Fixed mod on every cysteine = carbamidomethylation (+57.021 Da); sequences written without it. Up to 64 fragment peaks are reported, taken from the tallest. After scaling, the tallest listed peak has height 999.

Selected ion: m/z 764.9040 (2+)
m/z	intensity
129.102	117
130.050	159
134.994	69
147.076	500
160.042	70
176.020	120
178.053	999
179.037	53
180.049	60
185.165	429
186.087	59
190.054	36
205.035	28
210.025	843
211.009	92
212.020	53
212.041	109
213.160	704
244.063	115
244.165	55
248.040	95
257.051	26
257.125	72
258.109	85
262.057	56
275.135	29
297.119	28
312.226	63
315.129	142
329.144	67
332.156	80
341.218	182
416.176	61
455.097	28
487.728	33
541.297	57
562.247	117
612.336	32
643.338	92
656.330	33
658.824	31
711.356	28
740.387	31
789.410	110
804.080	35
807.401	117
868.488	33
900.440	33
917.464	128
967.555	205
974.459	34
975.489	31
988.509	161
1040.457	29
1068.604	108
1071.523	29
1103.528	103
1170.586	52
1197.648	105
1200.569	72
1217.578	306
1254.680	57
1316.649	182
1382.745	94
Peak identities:
| m/z | ion |
|---|---|
| 147.076 | y(1) |
| 275.135 | y(2) |
| 332.156 | y(3) |
| 562.247 | y(5) |
| 789.410 | y(7) |
| 917.464 | y(8) |
| 988.509 | y(9) |
| 1103.528 | y(10) |
| 1217.578 | y(11) |
| 1316.649 | y(12) |
| 658.824 | y(12)++ |
| 213.160 | b(2) |
| 312.226 | b(3) |
| 541.297 | b(5) |
| 612.336 | b(6) |
| 740.387 | b(7) |
| 868.488 | b(8) |
| 967.555 | b(9) |
| 1068.604 | b(10) |
| 1197.648 | b(11) |
| 1254.680 | b(12) |
| 130.050 | y(1)-NH3 |
| 257.125 | y(2)-H2O |
| 258.109 | y(2)-NH3 |
| 315.129 | y(3)-NH3 |
| 900.440 | y(8)-NH3 |
| 185.165 | a(2) |
| 186.087 | internal GQ |
| 329.144 | internal VND |
| 416.176 | internal TEGQ |
ID: VLVNDAQKVTEGQQ
Reliability: very strong, 99%
Lower-ranked matches: n/a
PTMs: none; Chemical formula: C64H109N19O24; Calculated monoisotopic mass: 1527.7893 Da; Bonds covered: 12 of 13; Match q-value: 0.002; Protein match: Transcription intermediary factor 1-beta (TRIM28, Q13263); Residues: 312-325; Observed mass: 1527.793 Da; Termini: one end was not made by the enzyme; Residues whose order the peaks leave open: V1-L2

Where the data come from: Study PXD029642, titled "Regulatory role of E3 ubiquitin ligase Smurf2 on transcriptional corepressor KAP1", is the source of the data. The biological material was derived from Homo sapiens. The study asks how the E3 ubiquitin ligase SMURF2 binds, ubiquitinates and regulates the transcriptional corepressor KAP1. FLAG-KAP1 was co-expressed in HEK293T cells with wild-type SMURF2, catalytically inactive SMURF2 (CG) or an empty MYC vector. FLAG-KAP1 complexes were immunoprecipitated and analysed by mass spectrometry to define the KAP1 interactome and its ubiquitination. The sample: strain: HEK293T; material: cells; genotype: FLAG-KAP1 overexpression. Enzymatic digestion was performed using trypsin. The peptide ions were fragmented by HCD; the mass spectrometer was Q Exactive.